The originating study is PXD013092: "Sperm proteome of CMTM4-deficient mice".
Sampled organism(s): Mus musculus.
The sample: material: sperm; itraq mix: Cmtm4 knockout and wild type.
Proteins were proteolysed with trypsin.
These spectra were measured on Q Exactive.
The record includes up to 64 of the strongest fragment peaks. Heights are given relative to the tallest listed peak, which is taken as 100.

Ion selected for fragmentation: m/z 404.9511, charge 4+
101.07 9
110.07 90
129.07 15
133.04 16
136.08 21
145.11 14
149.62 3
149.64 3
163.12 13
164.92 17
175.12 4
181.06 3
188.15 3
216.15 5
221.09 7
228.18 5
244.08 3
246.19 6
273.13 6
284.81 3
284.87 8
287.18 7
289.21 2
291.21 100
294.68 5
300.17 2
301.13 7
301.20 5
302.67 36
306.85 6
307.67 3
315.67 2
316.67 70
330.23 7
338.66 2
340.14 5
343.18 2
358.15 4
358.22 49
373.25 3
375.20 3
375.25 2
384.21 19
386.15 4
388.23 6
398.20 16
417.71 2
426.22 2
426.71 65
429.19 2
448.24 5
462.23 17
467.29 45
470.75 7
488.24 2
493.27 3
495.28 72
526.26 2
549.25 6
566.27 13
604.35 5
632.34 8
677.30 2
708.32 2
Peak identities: 291.21 (y1+), 566.27 (y3+), 216.15 (b1+), 287.18 (b2+), 358.22 (b3+), 495.28 (b4+), 632.34 (b5+), 316.67 (b5++), 398.20 (b6++), 426.71 (b7++), 284.81 (b7+++), 462.23 (b8++), 526.26 (b9++), 388.23 (y2-H2O+), 549.25 (y3-NH3+), 677.30 (y4-NH3+), 338.66 (y4-H2O++), 307.67 (b5-H2O++), 417.71 (b7-H2O++), 188.15 (a1+), 330.23 (a3+), 467.29 (a4+), 604.35 (a5+), 129.07 (int GA), 221.09 (int YG), 273.13 (int HY-CO), 301.13 (int HY), 358.15 (int HYG), 429.19 (int HYGA), 101.07 (Q immonium), 110.07 (H immonium), 133.04 (C(cam) immonium), 136.08 (Y immonium), 145.11 (tag ion)
Putative peptide: (itraq4)-AAAHHYGAQC(cam)DK(itraq4)
Chance of being right: 99%
Elemental formula: C63[13C]6H105N21[15N]2O20S
Theoretical neutral mass: 1615.7769 Da
Precursor error: -1.0 ppm
Share of listed intensity explained: 79%
Backbone bonds with an ion: 10 of 11
Protein: NADH dehydrogenase [ubiquinone] 1 alpha subcomplex subunit 8 (Ndufa8, Q9DCJ5)
Position in protein: 27-38